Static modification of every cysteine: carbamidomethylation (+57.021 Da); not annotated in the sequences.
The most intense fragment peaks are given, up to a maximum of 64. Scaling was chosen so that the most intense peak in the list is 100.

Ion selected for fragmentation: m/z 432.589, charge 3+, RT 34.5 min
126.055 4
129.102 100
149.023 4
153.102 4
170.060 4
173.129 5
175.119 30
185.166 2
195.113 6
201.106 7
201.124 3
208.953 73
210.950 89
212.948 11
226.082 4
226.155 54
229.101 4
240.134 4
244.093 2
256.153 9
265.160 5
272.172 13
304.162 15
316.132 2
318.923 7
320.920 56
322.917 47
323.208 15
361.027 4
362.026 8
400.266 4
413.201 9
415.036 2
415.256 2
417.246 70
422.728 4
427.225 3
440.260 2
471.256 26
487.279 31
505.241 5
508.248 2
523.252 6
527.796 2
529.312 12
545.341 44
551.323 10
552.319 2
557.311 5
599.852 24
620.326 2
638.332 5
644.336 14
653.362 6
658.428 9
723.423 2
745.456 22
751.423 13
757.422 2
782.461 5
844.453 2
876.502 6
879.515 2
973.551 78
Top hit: PPKPMSLKIER (confidence 99%)
Protein match: T-complex protein 10A homolog 1 (TCP10L, Q8TDR4)
Neutral mass: 1294.745 Da
Residues the ladder does not order: none
Peak labels: 153.102 (b3-H2O++), 175.119 (y1), 195.113 (b2), 304.162 (y2), 316.132 (internal PMS), 323.208 (b3), 417.246 (y3), 440.260 (b8++), 487.279 (y8++), 545.341 (y4), 551.323 (y9++), 552.319 (b10-H2O++), 557.311 (internal PMSLK), 599.852 (y10++), 620.326 (b6-H2O), 638.332 (b6), 658.428 (y5), 723.423 (a7), 745.456 (y6), 751.423 (b7), 876.502 (y7), 879.515 (b8), 973.551 (y8)

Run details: Sample origin: Homo sapiens. Fragmentation was done with HCD.